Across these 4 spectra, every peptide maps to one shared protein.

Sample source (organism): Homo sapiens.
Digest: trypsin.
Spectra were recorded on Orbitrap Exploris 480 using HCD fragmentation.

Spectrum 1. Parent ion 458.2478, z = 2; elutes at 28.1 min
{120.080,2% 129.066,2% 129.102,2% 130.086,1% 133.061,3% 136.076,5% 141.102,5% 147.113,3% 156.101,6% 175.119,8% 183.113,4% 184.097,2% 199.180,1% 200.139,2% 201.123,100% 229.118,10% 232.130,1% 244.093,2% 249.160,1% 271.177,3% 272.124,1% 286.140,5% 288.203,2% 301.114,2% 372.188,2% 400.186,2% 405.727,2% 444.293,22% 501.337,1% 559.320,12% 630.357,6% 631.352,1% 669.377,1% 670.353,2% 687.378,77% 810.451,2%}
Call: DIGADGVIR
Conf.: secure
Labelled peaks: 129.066 [int GA] | 175.119 [y1] | 201.123 [a2] | 229.118 [b2] | 244.093 [int GAD] | 271.177 [y2-NH3] | 272.124 [int DGV] | 286.140 [b3] | 288.203 [y2] | 301.114 [int GADG] | 444.293 [y4] | 559.320 [y5] | 630.357 [y6] | 670.353 [y7-NH3] | 687.378 [y7]

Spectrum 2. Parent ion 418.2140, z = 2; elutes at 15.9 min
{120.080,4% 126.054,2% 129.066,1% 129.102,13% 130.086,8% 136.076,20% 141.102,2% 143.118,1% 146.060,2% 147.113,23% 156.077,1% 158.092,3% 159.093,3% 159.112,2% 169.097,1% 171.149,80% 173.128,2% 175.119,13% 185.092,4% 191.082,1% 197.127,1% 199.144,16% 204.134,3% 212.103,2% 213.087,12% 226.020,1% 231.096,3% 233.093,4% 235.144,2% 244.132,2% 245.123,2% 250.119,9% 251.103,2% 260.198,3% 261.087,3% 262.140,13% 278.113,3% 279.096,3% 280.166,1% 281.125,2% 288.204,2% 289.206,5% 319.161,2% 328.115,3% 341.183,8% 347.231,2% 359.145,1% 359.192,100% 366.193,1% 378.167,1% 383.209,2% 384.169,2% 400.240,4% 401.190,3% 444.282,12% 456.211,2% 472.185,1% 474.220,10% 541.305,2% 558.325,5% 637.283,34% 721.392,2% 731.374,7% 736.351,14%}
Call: VVYDPDK
Conf.: secure
Labelled peaks: 129.102 [y1-H2O] | 130.086 [y1-NH3] | 136.076 [Y immonium] | 147.113 [y1] | 171.149 [a2] | 185.092 [int DP-CO] | 199.144 [b2] | 213.087 [int DP] | 244.132 [y2-H2O] | 251.103 [int YD-CO] | 262.140 [y2] | 279.096 [int YD] | 328.115 [int DPD] | 341.183 [y3-H2O] | 359.192 [y3] | 378.167 [int VYD] | 456.211 [y4-H2O] | 474.220 [y4] | 637.283 [y5] | 736.351 [y6]

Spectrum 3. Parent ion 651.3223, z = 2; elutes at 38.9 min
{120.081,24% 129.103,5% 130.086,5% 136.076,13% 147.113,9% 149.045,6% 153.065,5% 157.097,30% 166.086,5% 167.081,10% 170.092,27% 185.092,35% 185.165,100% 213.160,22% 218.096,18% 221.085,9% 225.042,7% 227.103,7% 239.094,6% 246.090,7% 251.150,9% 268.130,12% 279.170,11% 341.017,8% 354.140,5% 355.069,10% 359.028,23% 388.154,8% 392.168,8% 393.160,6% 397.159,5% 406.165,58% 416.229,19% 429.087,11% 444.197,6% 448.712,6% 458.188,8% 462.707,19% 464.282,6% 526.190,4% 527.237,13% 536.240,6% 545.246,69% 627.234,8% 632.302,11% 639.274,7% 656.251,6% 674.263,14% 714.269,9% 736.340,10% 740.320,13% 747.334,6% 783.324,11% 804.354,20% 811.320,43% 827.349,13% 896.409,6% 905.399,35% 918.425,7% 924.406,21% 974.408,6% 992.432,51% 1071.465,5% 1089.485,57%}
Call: VIPSTGDSEHLF
Conf.: secure
Labelled peaks: 120.081 [F immonium] | 157.097 [int PS-CO] | 166.086 [y1] | 167.081 [int PS-H2O] | 185.092 [int PS] | 185.165 [a2] | 213.160 [b2] | 251.150 [int HL] | 279.170 [y2] | 354.140 [int SEH] | 416.229 [y3] | 444.197 [y8-H2O²⁺] | 458.188 [int PSTGD] | 536.240 [y10-H2O²⁺] | 545.246 [y10²⁺] | 632.302 [y5] | 747.334 [y6] | 804.354 [y7] | 905.399 [y8] | 992.432 [y9] | 1071.465 [y10-H2O] | 1089.485 [y10]

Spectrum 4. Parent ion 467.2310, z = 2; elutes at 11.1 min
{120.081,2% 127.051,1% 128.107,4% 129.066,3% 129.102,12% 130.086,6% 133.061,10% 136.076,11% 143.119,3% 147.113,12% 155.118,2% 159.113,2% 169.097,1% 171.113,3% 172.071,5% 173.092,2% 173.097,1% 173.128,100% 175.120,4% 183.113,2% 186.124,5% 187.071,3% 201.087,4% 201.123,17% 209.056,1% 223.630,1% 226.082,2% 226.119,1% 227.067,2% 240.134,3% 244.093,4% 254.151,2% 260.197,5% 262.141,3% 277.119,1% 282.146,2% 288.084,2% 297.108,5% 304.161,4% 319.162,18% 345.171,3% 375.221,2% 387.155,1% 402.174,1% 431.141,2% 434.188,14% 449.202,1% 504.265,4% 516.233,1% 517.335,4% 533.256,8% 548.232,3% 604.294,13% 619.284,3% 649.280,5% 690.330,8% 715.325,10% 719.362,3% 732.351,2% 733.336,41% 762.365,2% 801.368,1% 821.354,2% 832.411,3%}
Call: TVEAVDGDK
Conf.: secure
Labelled peaks: 129.102 [y1-H2O] | 130.086 [y1-NH3] | 143.119 [int AV-CO] | 147.113 [y1] | 171.113 [int AV] | 173.092 [int EA-CO] | 173.128 [a2] | 183.113 [b2-H2O] | 201.087 [int EA] | 201.123 [b2] | 262.141 [y2] | 288.084 [int DGD] | 319.162 [y3] | 434.188 [y4] | 516.233 [y5-NH3] | 533.256 [y5] | 604.294 [y6] | 715.325 [y7-H2O] | 733.336 [y7] | 832.411 [y8]

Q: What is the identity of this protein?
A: Cadherin-related family member 2 (CDHR2, Q9BYE9).

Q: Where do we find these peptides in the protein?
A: VIPSTGDSEHLF (166-177), TVEAVDGDK (262-270), DIGADGVIR (290-298), VVYDPDK (392-398).

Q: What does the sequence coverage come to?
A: A total of 37 of 1310 residues (3%).